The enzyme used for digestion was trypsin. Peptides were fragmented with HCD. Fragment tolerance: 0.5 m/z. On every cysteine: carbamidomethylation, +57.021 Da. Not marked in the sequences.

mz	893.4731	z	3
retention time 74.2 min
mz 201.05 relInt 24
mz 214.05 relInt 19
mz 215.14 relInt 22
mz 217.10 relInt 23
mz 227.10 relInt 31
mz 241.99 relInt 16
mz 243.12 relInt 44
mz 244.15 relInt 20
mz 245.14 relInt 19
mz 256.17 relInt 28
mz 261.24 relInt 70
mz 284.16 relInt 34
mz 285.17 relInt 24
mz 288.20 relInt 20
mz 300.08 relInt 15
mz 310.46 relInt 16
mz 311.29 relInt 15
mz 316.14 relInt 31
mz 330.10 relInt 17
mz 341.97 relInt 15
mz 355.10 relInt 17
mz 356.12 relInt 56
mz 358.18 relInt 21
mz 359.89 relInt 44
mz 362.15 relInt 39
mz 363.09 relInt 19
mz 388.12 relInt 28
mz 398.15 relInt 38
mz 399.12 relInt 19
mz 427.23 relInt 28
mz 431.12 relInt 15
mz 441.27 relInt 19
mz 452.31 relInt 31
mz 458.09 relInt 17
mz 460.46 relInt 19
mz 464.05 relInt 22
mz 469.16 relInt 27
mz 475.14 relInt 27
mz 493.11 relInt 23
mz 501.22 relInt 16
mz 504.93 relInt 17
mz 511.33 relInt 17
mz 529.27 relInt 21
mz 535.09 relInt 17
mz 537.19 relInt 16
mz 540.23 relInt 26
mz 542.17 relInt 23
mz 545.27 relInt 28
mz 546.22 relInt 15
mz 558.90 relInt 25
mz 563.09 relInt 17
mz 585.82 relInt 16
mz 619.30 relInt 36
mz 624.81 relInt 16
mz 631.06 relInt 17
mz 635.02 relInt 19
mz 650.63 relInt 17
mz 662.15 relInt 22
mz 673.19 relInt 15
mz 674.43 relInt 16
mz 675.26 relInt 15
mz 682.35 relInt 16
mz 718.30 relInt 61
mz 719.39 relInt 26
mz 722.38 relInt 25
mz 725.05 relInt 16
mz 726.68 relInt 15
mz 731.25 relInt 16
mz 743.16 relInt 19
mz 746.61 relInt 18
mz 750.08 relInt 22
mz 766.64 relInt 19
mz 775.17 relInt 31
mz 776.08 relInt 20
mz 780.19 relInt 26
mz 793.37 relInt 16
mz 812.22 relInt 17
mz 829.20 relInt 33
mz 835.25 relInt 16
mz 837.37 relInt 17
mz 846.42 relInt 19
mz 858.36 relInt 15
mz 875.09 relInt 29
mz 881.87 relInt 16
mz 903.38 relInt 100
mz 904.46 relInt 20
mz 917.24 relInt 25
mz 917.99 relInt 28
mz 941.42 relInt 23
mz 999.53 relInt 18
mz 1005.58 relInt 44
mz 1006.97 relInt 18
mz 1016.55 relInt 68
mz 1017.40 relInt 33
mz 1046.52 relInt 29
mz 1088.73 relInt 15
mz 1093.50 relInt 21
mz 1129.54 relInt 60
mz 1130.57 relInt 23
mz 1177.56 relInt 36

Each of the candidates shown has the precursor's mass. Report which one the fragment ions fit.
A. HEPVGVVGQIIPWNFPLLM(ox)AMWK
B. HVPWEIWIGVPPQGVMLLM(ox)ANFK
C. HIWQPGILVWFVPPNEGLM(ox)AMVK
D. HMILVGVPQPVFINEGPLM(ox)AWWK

A.

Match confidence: good, 95%
Explained peaks:
903.38	b9
1016.55	b10
718.30	b7
1129.54	b11
359.89	b7++
1005.58	y8
398.15	y6++
619.30	b6
1017.40	b10 13C
775.17	y12++ or b8
452.31	b9++
388.12	b8++
719.39	b7 13C
1130.57	b11 13C
464.05	y3
904.46	b9 13C
999.53	b10-NH3 or b18++
837.37	b15++
535.09	y4
682.35	y5